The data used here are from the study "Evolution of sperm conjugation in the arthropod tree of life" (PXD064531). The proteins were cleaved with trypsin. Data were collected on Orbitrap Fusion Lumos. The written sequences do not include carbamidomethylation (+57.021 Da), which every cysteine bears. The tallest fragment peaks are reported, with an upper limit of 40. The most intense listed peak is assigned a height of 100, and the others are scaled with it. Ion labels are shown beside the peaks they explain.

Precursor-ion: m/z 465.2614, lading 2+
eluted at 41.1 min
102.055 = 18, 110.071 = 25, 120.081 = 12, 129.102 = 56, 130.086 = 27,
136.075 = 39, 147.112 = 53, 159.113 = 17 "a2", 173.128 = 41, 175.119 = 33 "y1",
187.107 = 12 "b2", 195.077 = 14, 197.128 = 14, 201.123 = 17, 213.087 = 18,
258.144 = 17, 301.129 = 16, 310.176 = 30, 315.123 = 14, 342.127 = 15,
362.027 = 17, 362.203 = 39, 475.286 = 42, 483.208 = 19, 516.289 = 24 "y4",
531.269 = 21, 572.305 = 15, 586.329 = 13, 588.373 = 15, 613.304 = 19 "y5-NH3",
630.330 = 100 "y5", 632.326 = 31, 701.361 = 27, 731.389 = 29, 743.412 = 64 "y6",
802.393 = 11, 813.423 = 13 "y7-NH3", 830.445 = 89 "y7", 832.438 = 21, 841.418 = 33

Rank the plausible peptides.
VSINNNLR, very strong

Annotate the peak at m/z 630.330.
m/z 630.330 corresponds to y5, i.e. the last 5 residues (NNNLR), charge 1+.

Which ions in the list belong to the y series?
y1, y4, y5, y6 and y7.

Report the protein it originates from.
Catalase core domain-containing protein (g.15372, A0A1B6G2X4, Cuerna arida), residues 70 to 77.

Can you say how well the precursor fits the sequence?
Computed m/z 465.2618, giving -0.8 ppm error.